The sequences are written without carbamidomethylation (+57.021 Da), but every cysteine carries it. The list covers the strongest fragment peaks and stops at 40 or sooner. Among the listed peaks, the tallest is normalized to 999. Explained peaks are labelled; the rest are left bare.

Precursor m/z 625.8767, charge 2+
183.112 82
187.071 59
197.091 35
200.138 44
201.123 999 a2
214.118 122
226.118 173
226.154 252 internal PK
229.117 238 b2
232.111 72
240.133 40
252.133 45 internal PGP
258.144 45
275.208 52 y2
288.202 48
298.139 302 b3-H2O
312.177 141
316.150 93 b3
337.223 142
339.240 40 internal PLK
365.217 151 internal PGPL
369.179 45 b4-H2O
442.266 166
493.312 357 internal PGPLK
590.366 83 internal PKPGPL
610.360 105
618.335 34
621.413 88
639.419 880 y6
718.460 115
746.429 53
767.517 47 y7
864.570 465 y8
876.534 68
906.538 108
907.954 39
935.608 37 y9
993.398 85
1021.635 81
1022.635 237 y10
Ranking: {"DISAPKPGPLKK": "99%"}
Precursor error: -0.5 ppm; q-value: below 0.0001; Source protein: Cytoskeleton-associated protein 5 (CKAP5, Q14008); Protein's organism: Homo sapiens; Neutral mass: 1249.739 Da; Order not fixed by the main ion series: D1-I2, P7-L10

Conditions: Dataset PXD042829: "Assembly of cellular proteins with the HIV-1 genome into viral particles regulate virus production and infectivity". Sample organism: Homo sapiens. The sample: strain: SupT1; material: Flag immunoprecipitate from cell lysate. Protein cleavage by trypsin. Source instrument: Q Exactive. Charge deconvolution was applied to those fragments whose charge was readable.